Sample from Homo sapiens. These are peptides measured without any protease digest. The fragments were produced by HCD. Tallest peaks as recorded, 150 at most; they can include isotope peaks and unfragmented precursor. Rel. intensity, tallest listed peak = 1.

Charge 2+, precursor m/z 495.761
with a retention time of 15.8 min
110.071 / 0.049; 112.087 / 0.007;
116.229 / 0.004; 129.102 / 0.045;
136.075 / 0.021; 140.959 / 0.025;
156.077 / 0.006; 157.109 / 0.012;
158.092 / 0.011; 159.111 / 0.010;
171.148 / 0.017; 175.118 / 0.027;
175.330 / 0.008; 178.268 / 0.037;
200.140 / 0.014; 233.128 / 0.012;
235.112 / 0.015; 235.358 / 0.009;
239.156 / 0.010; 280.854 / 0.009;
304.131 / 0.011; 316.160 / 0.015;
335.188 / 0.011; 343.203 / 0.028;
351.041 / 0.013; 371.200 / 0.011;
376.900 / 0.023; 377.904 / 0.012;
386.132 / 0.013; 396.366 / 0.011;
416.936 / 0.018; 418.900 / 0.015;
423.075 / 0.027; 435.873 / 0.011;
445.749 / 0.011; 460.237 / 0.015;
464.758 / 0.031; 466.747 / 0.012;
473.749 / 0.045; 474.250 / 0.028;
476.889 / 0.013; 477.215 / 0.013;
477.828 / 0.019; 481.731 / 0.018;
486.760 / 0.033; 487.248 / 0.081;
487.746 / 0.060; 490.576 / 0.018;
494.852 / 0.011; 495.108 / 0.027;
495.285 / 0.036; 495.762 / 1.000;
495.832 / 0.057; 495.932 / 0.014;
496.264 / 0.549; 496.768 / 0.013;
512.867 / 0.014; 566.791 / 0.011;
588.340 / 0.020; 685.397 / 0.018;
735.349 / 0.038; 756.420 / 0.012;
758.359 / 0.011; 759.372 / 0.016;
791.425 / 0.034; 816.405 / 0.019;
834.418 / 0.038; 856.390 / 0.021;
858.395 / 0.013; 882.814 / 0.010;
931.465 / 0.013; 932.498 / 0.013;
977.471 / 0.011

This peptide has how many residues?
It contains 9 residues.

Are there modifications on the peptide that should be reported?
No modification to report.

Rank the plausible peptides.
RVCTPTTGR
Match probability: 99%

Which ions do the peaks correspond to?
m/z 495.762: precursor(2+)
m/z 496.264: precursor(2+)+i
m/z 487.248: precursor-NH3(2+)
m/z 487.746: precursor-NH3(2+)+i
m/z 834.418: y8
m/z 735.349: y7
m/z 486.760: precursor-H2O(2+)
m/z 175.118: y1
m/z 816.405: b8
m/z 460.237: b4
m/z 316.160: y3-NH3
m/z 496.768: precursor(2+)+2i
m/z 157.109: y1-H2O
m/z 158.092: y1-NH3
m/z 304.131: internal VCT
m/z 239.156: b2-NH3
m/z 112.087: imm(R-NH3)

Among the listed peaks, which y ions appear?
y1, y7 and y8.

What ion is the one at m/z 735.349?
The signal at m/z 735.349 corresponds to y7, namely the last 7 residues (CTPTTGR), charge 1+.

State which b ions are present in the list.
b4 and b8.